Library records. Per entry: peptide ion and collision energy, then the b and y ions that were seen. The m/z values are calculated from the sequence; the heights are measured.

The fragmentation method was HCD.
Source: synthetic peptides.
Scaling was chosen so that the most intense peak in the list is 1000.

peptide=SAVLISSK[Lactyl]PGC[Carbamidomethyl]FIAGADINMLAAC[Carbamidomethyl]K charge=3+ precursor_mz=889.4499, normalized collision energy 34
147.113 214 [y1]
159.076 205 [b2]
258.145 1000 [b3]
371.229 857 [b4]
484.313 275 [b5]
571.345 77 [b6]
586.803 118 [b11++]
858.493 142 [b8]
1053.024 75 [b20++]
1163.555 205 [y11]

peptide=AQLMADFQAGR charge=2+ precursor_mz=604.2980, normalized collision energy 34
175.119 175 [y1]
200.103 1000 [b2]
232.140 51 [y2]
303.178 64 [y3]
313.187 281 [b3]
347.169 19 [y6++]
431.236 62 [y4]
444.228 15 [b4]
515.265 21 [b5]
578.305 509 [y5]
693.331 328 [y6]
764.369 726 [y7]
895.409 886 [y8]
1008.493 946 [y9]

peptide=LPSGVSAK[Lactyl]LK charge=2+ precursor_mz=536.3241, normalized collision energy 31
147.113 193 [y1]
211.144 156 [b2]
260.197 262 [y2]
298.176 39 [b3]
355.198 42 [b4]
359.229 18 [y6++]
387.740 3 [y7++]
431.256 2 [y8++]
454.266 22 [b5]
460.313 40 [y3]
479.782 1000 [y9++]
531.350 78 [y4]
541.298 6 [b6]
612.335 6 [b7]
618.382 293 [y5]
717.451 33 [y6]
774.472 215 [y7]
812.451 20 [b8]
861.504 480 [y8]
925.535 5 [b9]
958.557 205 [y9]

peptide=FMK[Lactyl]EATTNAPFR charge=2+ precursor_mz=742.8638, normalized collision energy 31
175.119 127 [y1]
279.116 136 [b2]
322.187 27 [y2]
419.240 339 [y3]
439.230 5 [y8++]
441.207 7 [b7++]
479.232 432 [b3]
490.277 137 [y4]
603.809 102 [y10++]
604.320 185 [y5]
608.275 49 [b4]
669.330 33 [y11++]
679.312 39 [b5]
705.368 297 [y6]
780.360 28 [b6]
806.416 507 [y7]
877.453 958 [y8]
881.407 4 [b7]
995.450 2 [b8]
1006.495 1000 [y9]
1066.487 1 [b9]
1206.611 589 [y10]
1337.652 19 [y11]

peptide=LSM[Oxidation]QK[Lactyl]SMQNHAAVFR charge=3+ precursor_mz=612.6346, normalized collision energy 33
175.119 324 [y1]
201.123 165 [b2]
322.187 261 [y2]
348.159 30 [b3]
350.698 148 [y6++]
407.720 121 [y7++]
421.256 230 [y3]
471.749 103 [y8++]
476.217 125 [b4]
492.293 585 [y4]
537.269 211 [y9++]
563.330 820 [y5]
580.785 1000 [y10++]
676.333 37 [b5]
680.843 688 [y11++]
700.389 357 [y6]
744.872 186 [y12++]
814.432 501 [y7]
818.390 119 [y13++]
861.906 129 [y14++]
942.490 298 [y8]
1022.465 30 [b8]
1073.531 220 [y9]
1160.563 502 [y10]
1360.679 140 [y11]

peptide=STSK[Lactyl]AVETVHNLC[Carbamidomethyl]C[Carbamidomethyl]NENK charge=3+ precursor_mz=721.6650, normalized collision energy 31
131.081 43 [y2++]
147.113 588 [y1]
189.087 1000 [b2]
261.156 476 [y2]
390.198 85 [y3]
469.197 28 [y7++]
476.235 233 [b4]
504.241 77 [y4]
547.272 192 [b5]
594.748 30 [y9++]
646.341 22 [b6]
664.272 17 [y5]
670.346 15 [b12++]
694.806 81 [y11++]
775.383 22 [b7]
876.431 35 [b8]
887.398 29 [b15++]
1038.478 146 [y17++]
1051.430 194 [y8]

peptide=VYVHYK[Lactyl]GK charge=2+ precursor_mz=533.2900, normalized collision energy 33
147.113 92 [y1]
204.134 167 [y2]
263.139 752 [b2]
352.690 846 [y5++]
362.207 17 [b3]
402.224 425 [y6++]
404.250 493 [y3]
483.756 366 [y7++]
499.266 96 [b4]
567.314 886 [y4]
662.330 37 [b5]
704.373 1000 [y5]
803.441 719 [y6]
862.446 43 [b6]
919.467 34 [b7]
966.504 250 [y7]

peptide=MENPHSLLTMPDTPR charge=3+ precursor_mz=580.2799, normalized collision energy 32
175.119 198 [y1]
261.090 121 [b2]
272.172 114 [y2]
293.153 473 [y5++]
348.642 13 [b6++]
358.673 28 [y6++]
373.219 369 [y3]
375.133 41 [b3]
405.184 28 [b7++]
409.197 15 [y7++]
461.726 10 [b8++]
472.186 4 [b4]
488.246 235 [y4]
512.250 49 [b9++]
565.797 6 [y10++]
577.770 5 [b10++]
585.299 1000 [y5]
609.245 70 [b5]
634.327 56 [y11++]
682.853 6 [y12++]
696.277 85 [b6]
716.340 148 [y6]
739.875 5 [y13++]
809.361 79 [b7]
817.387 111 [y7]
922.445 76 [b8]
930.471 31 [y8]
1023.493 116 [b9]
1043.555 26 [y9]
1130.587 37 [y10]
1154.533 27 [b10]
1267.646 4 [y11]

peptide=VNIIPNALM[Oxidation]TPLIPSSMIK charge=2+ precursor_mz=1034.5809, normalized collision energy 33
147.113 119 [y1]
214.119 1000 [b2]
260.197 34 [y2]
327.203 604 [b3]
440.287 52 [b4]
662.354 562 [y6]
775.438 41 [y7]
814.941 72 [y15++]
985.575 298 [y9]
1086.623 92 [y10]
1233.658 82 [y11]
1628.875 216 [y15]